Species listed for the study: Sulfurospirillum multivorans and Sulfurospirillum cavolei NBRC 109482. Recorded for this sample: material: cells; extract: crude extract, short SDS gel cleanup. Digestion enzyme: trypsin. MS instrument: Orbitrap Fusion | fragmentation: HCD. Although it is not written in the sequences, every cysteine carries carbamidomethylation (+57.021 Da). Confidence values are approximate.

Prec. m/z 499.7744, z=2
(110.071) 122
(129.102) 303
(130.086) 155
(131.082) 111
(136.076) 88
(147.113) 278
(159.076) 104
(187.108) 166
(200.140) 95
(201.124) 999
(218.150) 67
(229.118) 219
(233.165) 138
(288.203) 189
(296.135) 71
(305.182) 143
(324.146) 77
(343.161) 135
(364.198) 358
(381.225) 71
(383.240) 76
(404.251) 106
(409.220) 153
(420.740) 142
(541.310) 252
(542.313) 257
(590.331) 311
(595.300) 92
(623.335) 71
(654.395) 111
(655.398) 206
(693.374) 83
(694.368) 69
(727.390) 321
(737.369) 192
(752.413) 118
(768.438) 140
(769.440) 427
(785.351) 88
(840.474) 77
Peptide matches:
1. SAIHWVSAK - firm
PTMs: none | Elemental formula: C46H71N13O12 | Theoretical neutral mass: 997.5345 Da | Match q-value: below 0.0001 | Protein match: Glutamine--tRNA ligase (glnS, A0AA86AL08) | Taxon: Sulfurospirillum multivorans
Assignments:
  201.124 y2-17
  364.198 y6^2
  727.390 y6
  590.331 y5
  129.102 y1-18
  147.113 y1
  187.108 int. VS
  130.086 y1-17
  409.220 b4
  305.182 y3
  420.740 y7^2
  110.071 immonium H
  131.082 a2
  404.251 y4
  159.076 b2
  200.140 y2-18
  595.300 b5
  324.146 int. HW
  840.474 y7
  381.225 a4
  694.368 b6
  218.150 y2
Probable co-eluting peptide: DLNLSAHVK, 2+, precursor 498.78. Ions: b2 229.118, b3 343.161, y3 383.240, y5 541.310, y6 654.395, y7 768.438